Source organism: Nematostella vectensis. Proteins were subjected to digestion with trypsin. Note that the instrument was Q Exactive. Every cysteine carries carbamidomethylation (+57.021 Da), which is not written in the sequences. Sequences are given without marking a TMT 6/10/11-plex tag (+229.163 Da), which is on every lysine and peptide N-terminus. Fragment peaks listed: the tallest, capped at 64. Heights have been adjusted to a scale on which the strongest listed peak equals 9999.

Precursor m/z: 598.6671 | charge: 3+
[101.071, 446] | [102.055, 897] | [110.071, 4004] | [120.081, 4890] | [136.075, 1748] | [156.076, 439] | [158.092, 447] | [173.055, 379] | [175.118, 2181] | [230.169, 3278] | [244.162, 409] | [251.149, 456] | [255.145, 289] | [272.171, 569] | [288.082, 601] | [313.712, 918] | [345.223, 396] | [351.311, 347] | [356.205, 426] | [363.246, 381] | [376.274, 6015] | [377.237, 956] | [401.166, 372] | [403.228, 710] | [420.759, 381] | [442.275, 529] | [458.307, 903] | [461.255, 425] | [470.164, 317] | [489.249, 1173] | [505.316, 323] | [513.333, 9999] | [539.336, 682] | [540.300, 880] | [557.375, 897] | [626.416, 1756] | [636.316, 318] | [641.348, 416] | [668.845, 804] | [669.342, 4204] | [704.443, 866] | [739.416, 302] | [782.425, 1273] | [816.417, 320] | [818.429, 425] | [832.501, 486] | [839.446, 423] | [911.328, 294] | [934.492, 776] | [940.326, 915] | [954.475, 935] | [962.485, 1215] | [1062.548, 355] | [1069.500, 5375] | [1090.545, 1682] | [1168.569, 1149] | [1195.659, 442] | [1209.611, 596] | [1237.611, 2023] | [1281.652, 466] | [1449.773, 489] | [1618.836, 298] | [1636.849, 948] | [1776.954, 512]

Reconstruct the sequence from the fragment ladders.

The precursor sits at m/z 598.6671 with charge 3+, so the neutral mass is 1792.979 Da.

y series from the C-terminal end, starting value H2O + H+ (19.018):
y1 376.274: +357.256 = K(+229.16)
y2 513.333: +137.059 = H
y3 626.416: +113.083 = L/I
End of the y ladder to MH+: 1167.57 = residues not identified by this step

b series from the N-terminal end, starting value H+ (1.007):
b1 377.237: +376.230 = F with the terminal +229.16
b2 540.300: +163.063 = Y
b3 669.342: +129.042 = E
b4 782.425: +113.083 = L/I
b5 839.446: +57.021 = G
b6 954.475: +115.029 = D
b7 1069.500: +115.025 = D
b8 1168.569: +99.069 = V
b9 1281.652: +113.083 = L/I
From the last b ion up to MH+ less water: 494.32 = a mass that would fit H + K(+229.16)

So the match is FYELGDDVLHK, and its mass works out to 1792.977 Da. Note that the steps do not separate L from I.

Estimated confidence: secure, 99%
Labelled peaks:
ion	m/z
imm(E)	102.06
imm(H)	110.07
imm(F)	120.08
imm(Y)	136.08
int. GD	173.06
cleaved tag	230.17
int. LH	251.15
int. GDD	288.08
y3++	313.71
y4++	363.25
y1	376.27
b1	377.24
int. LGDD	401.17
y5++	420.76
y2	513.33
b2	540.30
y3	626.42
a3	641.35
b3	669.34
b4	782.43
b5	839.45
b6	954.48
b7	1069.50
b8	1168.57
b9	1281.65